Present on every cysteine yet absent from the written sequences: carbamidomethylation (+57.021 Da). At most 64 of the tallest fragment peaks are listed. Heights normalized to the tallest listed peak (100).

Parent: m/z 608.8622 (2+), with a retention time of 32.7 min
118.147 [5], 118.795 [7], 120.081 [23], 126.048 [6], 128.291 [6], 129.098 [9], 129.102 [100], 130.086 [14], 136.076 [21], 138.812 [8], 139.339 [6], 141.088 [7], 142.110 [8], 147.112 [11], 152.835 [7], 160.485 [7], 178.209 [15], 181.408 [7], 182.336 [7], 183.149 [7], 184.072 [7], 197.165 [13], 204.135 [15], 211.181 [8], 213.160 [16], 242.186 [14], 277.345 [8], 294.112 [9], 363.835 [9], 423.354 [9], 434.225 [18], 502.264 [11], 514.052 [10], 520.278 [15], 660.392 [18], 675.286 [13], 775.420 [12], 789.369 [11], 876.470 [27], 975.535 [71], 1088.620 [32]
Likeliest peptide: KLVTDLLSE[Methyl]GK 0.90
Precursor mass error: +2.0 ppm
Intensity explained: 53%
Bond coverage: 8 of 10
From protein: Thioredoxin family protein (Fjoh_0571, A5FMG8)
Location: 20-30
Taxon: Flavobacterium johnsoniae
Precursor neutral mass: 1215.710 Da
Residues the ladder does not order: S8-E9
Peaks accounted for: 129.102 is y1-H2O; 130.086 is y1-NH3; 147.112 is y1; 204.135 is y2; 242.186 is b2; 434.225 is y4; 660.392 is y6; 775.420 is y7; 876.470 is y8; 975.535 is y9; 1088.620 is y10

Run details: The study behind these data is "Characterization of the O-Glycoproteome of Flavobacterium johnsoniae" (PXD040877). Sample species: Flavobacterium johnsoniae UW101. Recorded for this sample: strain: UW101; extract: SDS-PAGE gel bands, trypsin digest. Protein cleavage by trypsin. The mass spectrometer used for acquisition was Orbitrap Fusion Lumos.